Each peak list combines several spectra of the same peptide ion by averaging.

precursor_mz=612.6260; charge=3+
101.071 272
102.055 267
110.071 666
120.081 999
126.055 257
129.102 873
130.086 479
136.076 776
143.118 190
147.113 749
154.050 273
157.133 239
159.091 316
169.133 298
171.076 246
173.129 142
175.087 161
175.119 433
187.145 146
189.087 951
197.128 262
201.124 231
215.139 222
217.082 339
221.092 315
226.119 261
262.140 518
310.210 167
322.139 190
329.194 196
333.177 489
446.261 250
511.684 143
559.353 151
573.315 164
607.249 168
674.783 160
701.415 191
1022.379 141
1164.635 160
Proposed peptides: {"SEDDPQAQELAALIADK + a sodium ion in place of a proton (+21.982 Da) (site open)": "firm"}
Species: Escherichia coli
Peak identities: 101.071 [imm Q], 102.055 [imm E], 129.102 [y1-H2O], 130.086 [y1-NH3], 147.113 [y1], 189.087 [a2], 217.082 [b2], 262.140 [y2], 333.177 [y3], 446.261 [y4], 701.415 [y7]

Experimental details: Taxon: Escherichia coli. Which fragmentation method? HCD.